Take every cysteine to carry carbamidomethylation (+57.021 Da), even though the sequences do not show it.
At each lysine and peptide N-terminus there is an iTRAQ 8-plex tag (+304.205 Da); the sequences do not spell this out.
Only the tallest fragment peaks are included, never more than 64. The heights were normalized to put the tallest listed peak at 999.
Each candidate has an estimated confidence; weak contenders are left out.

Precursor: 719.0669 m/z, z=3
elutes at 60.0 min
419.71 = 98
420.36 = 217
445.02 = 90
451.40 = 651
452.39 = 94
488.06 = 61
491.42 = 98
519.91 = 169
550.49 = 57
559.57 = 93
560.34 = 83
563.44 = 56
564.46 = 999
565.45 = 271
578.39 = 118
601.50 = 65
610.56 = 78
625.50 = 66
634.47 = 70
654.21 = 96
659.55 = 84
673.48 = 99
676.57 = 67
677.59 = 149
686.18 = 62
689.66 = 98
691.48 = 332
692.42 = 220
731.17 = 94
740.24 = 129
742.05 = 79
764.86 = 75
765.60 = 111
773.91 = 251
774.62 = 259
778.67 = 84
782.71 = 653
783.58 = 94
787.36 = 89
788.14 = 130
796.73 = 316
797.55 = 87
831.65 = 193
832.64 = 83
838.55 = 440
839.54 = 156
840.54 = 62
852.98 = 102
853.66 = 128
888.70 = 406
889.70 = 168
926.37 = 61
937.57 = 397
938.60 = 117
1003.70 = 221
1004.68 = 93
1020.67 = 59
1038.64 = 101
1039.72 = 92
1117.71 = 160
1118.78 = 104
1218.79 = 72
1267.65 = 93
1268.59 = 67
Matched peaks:
451.40,y1+
564.46,y2+
677.59,y3+
831.65,y5+
888.70,y6+
445.02,y6++
1003.70,y7+
1117.71,y8+
559.57,y8++
1218.79,y9+
420.36,b1+
491.42,b2+
578.39,b3+
691.48,b4+
838.55,b5+
937.57,b6+
1038.64,b7+
519.91,b7++
1267.65,b9+
634.47,b9++
740.24,b12++
796.73,b13++
852.98,b14++
673.48,b4-H2O+
1020.67,b7-H2O+
625.50,b9-H2O++
689.66,b11-H2O++
731.17,b12-H2O++
659.55,y10++ or y3-H2O+
452.39,y1+ isotope
565.45,y2+ isotope
832.64,y5+ isotope
839.54,b5+ isotope
889.70,y6+ isotope
938.60,b6+ isotope
1004.68,y7+ isotope
1118.78,y8+ isotope
1268.59,b9+ isotope
First choice: DASLM[Oxidation]VTNDGAT[Dehydrated]ILK (confidence 55%); or DASLM[Oxidation]VTND[Dehydrated]GATILK (confidence 15%)
The site of the modification is ambiguous.
Observed mass: 2154.179 Da

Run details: Taxonomy: Rattus rattus. Sample conditions: material: INS-1E insulinoma cells; strain: INS-1E. Protease: trypsin. The instrument in this experiment was LTQ Orbitrap Velos; ions were fragmented by CID. The fragment scans are low resolution (about ±0.5 m/z).